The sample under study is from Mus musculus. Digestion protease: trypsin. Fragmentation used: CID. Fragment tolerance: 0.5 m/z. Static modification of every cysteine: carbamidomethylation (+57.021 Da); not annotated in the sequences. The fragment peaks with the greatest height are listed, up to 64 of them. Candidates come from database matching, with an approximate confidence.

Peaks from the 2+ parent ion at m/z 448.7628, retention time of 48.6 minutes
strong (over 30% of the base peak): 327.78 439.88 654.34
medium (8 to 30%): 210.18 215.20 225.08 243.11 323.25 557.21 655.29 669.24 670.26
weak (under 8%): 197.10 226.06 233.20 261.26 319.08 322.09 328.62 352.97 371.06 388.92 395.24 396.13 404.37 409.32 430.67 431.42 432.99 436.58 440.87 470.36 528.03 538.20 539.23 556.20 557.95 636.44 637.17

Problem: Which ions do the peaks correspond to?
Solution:
m/z 210.18: y2+
m/z 215.20: a2+
m/z 225.08: b2-H2O+
m/z 243.11: b2+
m/z 322.09: b3-H2O+
m/z 323.25: y3+
m/z 327.78: y6++
m/z 409.32: b4-H2O+
m/z 439.88: prec-H2O++
m/z 470.36: y4+
m/z 556.20: b5-H2O+
m/z 557.21: y5+ or b5-NH3+
m/z 654.34: y6+
m/z 655.29: y6+ isotope

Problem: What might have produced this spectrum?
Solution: ELPSFLGK(+6.02) [confident]